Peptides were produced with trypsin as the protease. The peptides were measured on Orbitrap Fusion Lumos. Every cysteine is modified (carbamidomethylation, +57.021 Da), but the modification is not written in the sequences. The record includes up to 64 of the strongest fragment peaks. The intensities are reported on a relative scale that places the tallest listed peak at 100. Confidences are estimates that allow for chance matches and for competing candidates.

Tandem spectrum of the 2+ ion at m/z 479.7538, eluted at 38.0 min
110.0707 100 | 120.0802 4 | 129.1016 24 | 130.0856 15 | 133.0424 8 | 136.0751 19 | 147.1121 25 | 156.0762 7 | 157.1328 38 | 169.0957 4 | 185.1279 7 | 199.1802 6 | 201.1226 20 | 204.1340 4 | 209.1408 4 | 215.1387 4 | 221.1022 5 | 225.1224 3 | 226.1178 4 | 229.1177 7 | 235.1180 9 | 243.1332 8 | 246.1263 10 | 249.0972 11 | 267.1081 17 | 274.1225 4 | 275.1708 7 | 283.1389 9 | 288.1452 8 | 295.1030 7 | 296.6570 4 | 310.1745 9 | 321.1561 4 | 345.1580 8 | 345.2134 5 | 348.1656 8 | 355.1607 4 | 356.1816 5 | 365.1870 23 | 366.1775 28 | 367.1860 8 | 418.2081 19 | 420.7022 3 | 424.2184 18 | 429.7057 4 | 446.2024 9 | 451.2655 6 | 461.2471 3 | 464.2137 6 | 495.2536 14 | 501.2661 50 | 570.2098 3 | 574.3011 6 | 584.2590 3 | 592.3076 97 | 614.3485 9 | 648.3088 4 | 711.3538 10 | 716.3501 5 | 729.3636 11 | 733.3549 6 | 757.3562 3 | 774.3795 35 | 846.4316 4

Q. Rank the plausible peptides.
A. AICIPEGAK
Reliability: confident, 99%

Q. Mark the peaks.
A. 147.11 [y1] | 275.17 [y3] | 501.27 [y5] | 614.35 [y6] | 774.38 [y7] | 185.13 [b2] | 345.16 [b3] | 129.10 [y1-H2O] | 130.09 [y1-NH3] | 201.12 [y2-NH3] | 757.36 [y7-NH3] | 157.13 [a2] | 355.16 [int. PEGA] | 133.04 [imm C(cam)]

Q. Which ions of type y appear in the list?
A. y1, y3, y5, y6 and y7.